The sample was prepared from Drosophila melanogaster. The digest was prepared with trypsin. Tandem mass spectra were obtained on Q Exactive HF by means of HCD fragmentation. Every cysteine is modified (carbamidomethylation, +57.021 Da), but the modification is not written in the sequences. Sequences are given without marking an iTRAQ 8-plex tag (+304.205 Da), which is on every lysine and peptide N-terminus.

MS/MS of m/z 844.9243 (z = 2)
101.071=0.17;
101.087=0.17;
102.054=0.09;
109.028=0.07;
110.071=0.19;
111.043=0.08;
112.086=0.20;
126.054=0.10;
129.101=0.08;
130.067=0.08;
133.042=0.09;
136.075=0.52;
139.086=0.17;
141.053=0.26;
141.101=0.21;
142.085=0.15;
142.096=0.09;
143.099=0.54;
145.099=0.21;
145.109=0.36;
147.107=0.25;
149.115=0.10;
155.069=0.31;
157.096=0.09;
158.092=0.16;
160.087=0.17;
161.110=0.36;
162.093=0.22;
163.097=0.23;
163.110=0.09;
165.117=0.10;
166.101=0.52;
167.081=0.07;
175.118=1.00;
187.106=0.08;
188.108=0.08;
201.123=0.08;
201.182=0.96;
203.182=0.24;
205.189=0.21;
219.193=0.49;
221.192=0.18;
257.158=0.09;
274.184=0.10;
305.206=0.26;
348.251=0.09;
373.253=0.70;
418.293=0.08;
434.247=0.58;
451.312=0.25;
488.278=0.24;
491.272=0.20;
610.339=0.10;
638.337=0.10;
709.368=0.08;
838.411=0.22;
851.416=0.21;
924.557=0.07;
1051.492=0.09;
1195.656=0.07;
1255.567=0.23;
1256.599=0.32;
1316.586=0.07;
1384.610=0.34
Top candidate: EGFAEYAEDVVR [99%]
Modifications: only the fixed ones
Formula: C68[13C]7H113N18[15N]O25
Monoisotopic mass: 1687.8360 Da
Precursor error: -1.2 ppm
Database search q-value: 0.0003
Residues the ladder does not order: Y6-E8
Annotation:
mz,ion
102.054,immonium E
112.086,immonium R-NH3
136.075,immonium Y
158.092,y1-NH3
175.118,y1
257.158,y2-NH3
274.184,y2
373.253,y3
434.247,b1
488.278,y4
491.272,b2
610.339,a3
638.337,b3
709.368,b4
838.411,b5
851.416,y7
1051.492,y9
1255.567,y11
1316.586,b9